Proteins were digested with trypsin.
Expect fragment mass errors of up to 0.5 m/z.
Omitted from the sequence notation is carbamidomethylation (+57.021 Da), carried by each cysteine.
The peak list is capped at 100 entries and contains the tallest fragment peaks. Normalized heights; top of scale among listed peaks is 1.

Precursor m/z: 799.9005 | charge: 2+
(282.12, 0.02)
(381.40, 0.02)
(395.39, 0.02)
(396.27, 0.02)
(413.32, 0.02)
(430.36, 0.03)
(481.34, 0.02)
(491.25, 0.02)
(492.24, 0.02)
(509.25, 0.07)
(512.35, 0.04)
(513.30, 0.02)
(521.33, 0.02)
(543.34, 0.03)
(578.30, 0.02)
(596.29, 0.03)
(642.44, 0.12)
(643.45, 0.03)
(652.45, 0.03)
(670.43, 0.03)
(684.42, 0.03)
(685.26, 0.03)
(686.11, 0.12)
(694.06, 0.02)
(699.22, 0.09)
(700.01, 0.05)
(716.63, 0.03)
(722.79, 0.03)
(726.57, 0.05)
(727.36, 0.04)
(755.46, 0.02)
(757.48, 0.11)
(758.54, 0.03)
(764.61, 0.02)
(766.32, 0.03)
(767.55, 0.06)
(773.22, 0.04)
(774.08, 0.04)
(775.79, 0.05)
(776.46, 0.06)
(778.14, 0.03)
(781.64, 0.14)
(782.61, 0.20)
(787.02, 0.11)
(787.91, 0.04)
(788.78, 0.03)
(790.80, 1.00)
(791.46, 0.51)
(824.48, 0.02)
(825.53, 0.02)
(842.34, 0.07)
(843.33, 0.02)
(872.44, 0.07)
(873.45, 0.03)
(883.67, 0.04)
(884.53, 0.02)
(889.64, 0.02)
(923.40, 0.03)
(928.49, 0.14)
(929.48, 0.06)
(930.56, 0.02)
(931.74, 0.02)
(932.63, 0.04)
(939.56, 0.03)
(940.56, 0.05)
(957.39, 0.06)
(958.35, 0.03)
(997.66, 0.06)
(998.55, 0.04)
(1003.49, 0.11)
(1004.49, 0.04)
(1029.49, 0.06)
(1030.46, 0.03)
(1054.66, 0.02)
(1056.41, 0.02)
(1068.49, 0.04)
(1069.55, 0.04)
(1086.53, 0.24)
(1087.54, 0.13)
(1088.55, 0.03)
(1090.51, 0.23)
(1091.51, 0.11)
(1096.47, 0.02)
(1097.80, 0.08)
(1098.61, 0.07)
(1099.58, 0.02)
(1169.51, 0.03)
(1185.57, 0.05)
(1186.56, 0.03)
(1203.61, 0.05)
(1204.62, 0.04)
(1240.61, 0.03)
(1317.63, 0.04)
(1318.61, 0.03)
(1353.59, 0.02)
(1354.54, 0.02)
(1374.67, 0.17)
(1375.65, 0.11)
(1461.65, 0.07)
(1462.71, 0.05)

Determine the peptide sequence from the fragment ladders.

Precursor record: m/z 799.9005 | charge 2+ | neutral mass 1597.786 Da.

y ions in order from the C-terminus, measured from water plus a proton (19.018):
y ion 430.36: +411.34 = a stretch that the mass alone does not identify
y ion 543.34: +112.98 = L/I
y ion 642.44: +99.10 = V
y ion 757.48: +115.04 = D
y ion 872.44: +114.96 = D
y ion 1003.49: +131.05 = M
y ion 1090.51: +87.02 = S
y ion 1203.61: +113.10 = L/I
y ion 1317.63: +114.02 = N
y ion 1374.67: +57.04 = G
y ion 1461.65: +86.98 = S
End of the y ladder to MH+: 137.14 = H

The b ions, taken from the N-terminus, build up from a proton (1.007):
b ion 282.12: +281.11 = a stretch that the mass alone does not identify
b ion 509.25: +227.13 = a gap that could be A + R, or K/Q + V, or L/I + N
b ion 596.29: +87.04 = S
b ion 842.34: +246.05 = a gap that could be D + M, or F + V, or M(+15.99) + V
b ion 957.39: +115.05 = D
b ion 1056.41: +99.02 = V
b ion 1169.51: +113.10 = L/I
b ion 1240.61: +71.10 = A
b ion 1353.59: +112.98 = L/I
From the last b ion to the whole peptide (MH+ - H2O): 227.19 = a gap that could be A + R, or K/Q + V, or L/I + N

Sequence with mass gaps: HSGNLSMDDVLAL<227.19>. L is written for L/I.

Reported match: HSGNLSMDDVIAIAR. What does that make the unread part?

227.19 Da is AR, whose residues add up to 227.138.
Calculated mass 1597.788 Da; observed 1597.786 Da.

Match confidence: 99%
Marked peaks: y4 430.36, y5 543.34, y6 642.44, y7 757.48, y8 872.44, y9 1003.49, y10 1090.51, y11 1203.61, y12 1317.63, y13 1374.67, y14 1461.65, b3 282.12, b5 509.25, b6 596.29, b8 842.34, b9 957.39, b10 1056.41, b11 1169.51, b12 1240.61, b13 1353.59, y11-H2O 1185.57, b5-H2O 491.25, b5-NH3 492.24, b6-H2O 578.30, a7 699.22, precursor-H2O 2+ 790.80, y6 M+1 643.45, y7 M+1 758.54, b8 M+1 843.33, y8 M+1 873.45, b9 M+1 958.35, y9 M+1 1004.49, y10 M+1 1091.51, y11 M+1 1204.62, y12 M+1 1318.61, b13 M+1 1354.54, y13 M+1 1375.65, y14 M+1 1462.71